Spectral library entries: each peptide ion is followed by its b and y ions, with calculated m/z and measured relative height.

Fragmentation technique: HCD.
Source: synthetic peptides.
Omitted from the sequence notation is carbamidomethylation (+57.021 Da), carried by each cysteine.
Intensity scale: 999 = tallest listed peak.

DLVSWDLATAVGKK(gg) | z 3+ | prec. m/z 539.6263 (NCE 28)
(229.118,999) "b2"
(261.156,240) "y1"
(308.692,70) "y5++"
(328.187,240) "b3"
(359.216,80) "y6++"
(389.251,50) "y2"
(415.219,90) "b4"
(446.272,619) "y3"
(545.341,470) "y4"
(601.830,90) "y10++"
(616.378,430) "y5"
(645.346,180) "y11++"
(694.880,200) "y12++"
(717.425,679) "y6"
(788.462,420) "y7"
(901.547,140) "y8"
(1016.573,190) "y9"

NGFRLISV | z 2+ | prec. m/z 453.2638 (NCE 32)
(118.086,739) "y1"
(172.072,100) "b2"
(205.118,999) "y2"
(475.241,230) "b4"
(587.388,140) "y5"
(588.325,330) "b5"
(701.409,280) "b6"
(734.456,250) "y6"
(788.441,210) "b7"
(791.477,330) "y7"

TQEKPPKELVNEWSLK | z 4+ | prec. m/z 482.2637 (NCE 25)
(147.113,280) "y1"
(174.118,20) "y3++"
(230.114,509) "b2"
(260.197,150) "y2"
(267.158,90) "y4++"
(292.656,20) "b5++"
(331.679,20) "y5++"
(347.229,999) "y3"
(351.198,20) "b9+++"
(359.156,150) "b3"
(384.220,90) "b10+++"
(388.701,90) "y6++"
(422.235,90) "b11+++"
(438.235,20) "y7++"
(465.249,130) "b12+++"
(469.751,80) "b8++"
(480.601,30) "y12+++"
(487.251,70) "b4"
(523.300,20) "y13+++"
(526.293,230) "b9++"
(527.275,30) "b13+++"
(533.308,969) "y4"
(566.314,80) "y14+++"
(575.827,190) "b10++"
(609.000,60) "y15+++"
(632.848,170) "b11++"
(662.351,470) "y5"
(671.872,40) "y11++"
(697.370,200) "b12++"
(720.398,170) "y12++"
(776.394,410) "y6"
(833.925,20) "b14++"
(875.462,10) "y7"
(890.467,20) "b15++"

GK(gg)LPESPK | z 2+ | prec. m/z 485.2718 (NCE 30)
(147.113,30) "y1"
(244.166,160) "y2"
(300.167,220) "b2"
(331.198,160) "y3"
(413.251,270) "b3"
(456.761,120) "y7++"
(460.240,30) "y4"
(557.293,999) "y5"
(639.346,20) "b5"
(670.377,729) "y6"
(726.378,30) "b6"

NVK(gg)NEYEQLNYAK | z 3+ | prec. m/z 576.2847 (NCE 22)
(147.113,30) "y1"
(214.119,190) "b2"
(218.150,40) "y2"
(350.175,20) "b5++"
(368.703,40) "y6++"
(381.213,50) "y3"
(431.706,30) "b6++"
(433.224,30) "y7++"
(456.257,60) "b3"
(495.256,160) "y4"
(496.228,70) "b7++"
(514.756,60) "y8++"
(560.257,40) "b8++"
(608.340,220) "y5"
(616.799,20) "b9++"
(636.299,40) "y10++"
(699.342,80) "b5"
(736.399,300) "y6"
(755.352,20) "b11++"
(757.368,999) "y11++"
(806.902,70) "y12++"
(862.405,50) "b6"
(865.441,280) "y7"
(991.448,30) "b7"
(1028.505,60) "y8"
(1119.506,10) "b8"
(1157.547,20) "y9"

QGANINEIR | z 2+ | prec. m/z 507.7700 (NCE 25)
(175.119,210) "y1"
(186.087,150) "b2"
(257.124,100) "b3"
(288.203,330) "y2"
(371.167,40) "b4"
(379.711,50) "y6++"
(415.230,30) "y7++"
(417.246,220) "y3"
(484.251,20) "b5"
(531.289,999) "y4"
(644.373,320) "y5"
(727.337,20) "b7"
(758.416,250) "y6"
(829.453,180) "y7"
(840.421,10) "b8"
(886.474,170) "y8"

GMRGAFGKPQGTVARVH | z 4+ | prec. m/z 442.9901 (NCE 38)
(156.077,999) "y1"
(189.069,20) "b2"
(241.645,40) "y4++"
(255.145,120) "y2"
(291.180,70) "y5++"
(322.182,120) "y9+++"
(339.163,40) "b7++"
(341.703,30) "y6++"
(345.170,140) "b3"
(370.214,50) "y7++"
(402.192,90) "b4"
(411.246,160) "y3"
(434.243,50) "y8++"
(451.737,40) "b9++"
(473.229,320) "b5"
(482.283,639) "y4"
(482.770,150) "y9++"
(505.605,30) "b15+++"
(571.311,30) "y16+++"
(581.352,290) "y5"
(620.297,200) "b6"
(677.319,470) "b7"
(682.399,110) "y6"
(739.421,529) "y7"
(805.414,230) "b8"
(867.480,220) "y8"
(964.532,70) "y9"

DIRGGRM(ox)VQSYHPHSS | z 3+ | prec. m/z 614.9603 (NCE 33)
(106.050,27) "y1"
(193.082,27) "y2"
(328.185,27) "b6++"
(330.141,146) "y3"
(385.219,13) "b3"
(427.194,413) "y4"
(515.267,13) "b9++"
(558.783,27) "b10++"
(640.314,146) "b11++"
(655.363,40) "b6"
(708.844,999) "b12++"
(729.831,13) "y13++"
(757.370,67) "b13++"
(814.348,13) "y7"
(825.900,27) "b14++"

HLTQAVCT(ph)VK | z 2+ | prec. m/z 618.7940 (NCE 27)
(147.113,230) "y1"
(246.181,180) "y2"
(251.150,999) "b2"
(276.150,50) "b5++"
(352.198,140) "b3"
(551.294,90) "b5"
(650.362,100) "b6"
(757.331,110) "y6"
(810.393,100) "b7"
(986.438,819) "y8"
(1099.522,220) "y9"

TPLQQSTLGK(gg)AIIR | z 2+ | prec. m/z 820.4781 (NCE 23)
(175.119,350) "y1"
(199.108,220) "b2"
(288.203,170) "y2"
(401.287,250) "y3"
(440.250,529) "b4"
(472.324,360) "y4"
(568.309,360) "b5"
(655.341,270) "b6"
(664.886,320) "y11++"
(714.462,220) "y5"
(721.428,899) "y12++"
(769.954,609) "y13++"
(771.484,999) "y6"
(869.473,410) "b8"
(884.568,420) "y7"
(985.615,320) "y8"
(1072.647,899) "y9"
(1168.632,240) "b10"
(1200.706,889) "y10"
(1328.765,220) "y11"
(1465.837,200) "b13"

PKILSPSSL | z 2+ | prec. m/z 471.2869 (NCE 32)
(132.102,899) "y1"
(219.134,999) "y2"
(226.155,589) "b2"
(270.181,130) "b5++"
(318.708,140) "b6++"
(339.239,420) "b3"
(362.224,120) "b7++"
(403.219,400) "y4"
(452.323,240) "b4"
(490.251,280) "y5"
(539.355,490) "b5"
(723.440,340) "b7"
(810.472,350) "b8"

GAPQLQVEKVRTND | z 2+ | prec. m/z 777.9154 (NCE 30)
(226.119,240) "b3"
(354.177,60) "b4"
(467.261,120) "b5"
(505.237,90) "y4"
(595.320,20) "b6"
(601.330,60) "y10++"
(603.851,10) "b11++"
(604.305,60) "y5"
(665.360,50) "y11++"
(694.388,30) "b7"
(711.397,20) "b13++"
(713.886,999) "y12++"
(732.400,80) "y6"
(749.405,30) "y13++"
(823.431,20) "b8"
(861.442,140) "y7"
(960.511,140) "y8"
(1050.594,20) "b10"
(1088.569,160) "y9"
(1201.654,130) "y10"
(1329.712,30) "y11"
(1426.765,20) "y12"

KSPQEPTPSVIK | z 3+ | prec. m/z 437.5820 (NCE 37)
(147.113,360) "y1"
(157.097,140) "b3++"
(216.134,170) "b2"
(221.126,40) "b4++"
(260.197,450) "y2"
(272.179,140) "y5++"
(285.648,20) "b5++"
(313.187,100) "b3"
(359.265,140) "y3"
(371.229,20) "y7++"
(441.246,230) "b4"
(446.297,270) "y4"
(543.350,999) "y5"
(570.288,330) "b5"
(644.398,110) "y6"
(667.341,10) "b6"
(741.451,150) "y7"

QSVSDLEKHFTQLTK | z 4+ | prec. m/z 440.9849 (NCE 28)
(147.113,500) "y1"
(181.126,10) "y3++"
(216.098,140) "b2"
(248.160,350) "y2"
(315.166,60) "b3"
(361.245,140) "y3"
(369.213,60) "y6++"
(391.196,50) "b10+++"
(402.198,150) "b4"
(415.571,280) "y10+++"
(437.743,160) "y7++"
(453.914,130) "y11+++"
(482.924,999) "y12+++"
(489.303,130) "y4"
(501.790,190) "y8++"
(515.947,140) "y13+++"
(517.225,300) "b5"
(538.942,50) "b14+++"
(544.958,40) "y14+++"
(566.311,270) "y9++"
(590.351,220) "y5"
(622.854,410) "y10++"
(630.309,220) "b6"
(636.815,40) "b11++"
(680.367,270) "y11++"
(723.883,859) "y12++"
(737.419,240) "y6"
(759.352,70) "b7"
(773.417,10) "y13++"
(874.478,999) "y7"
(1002.573,10) "y8"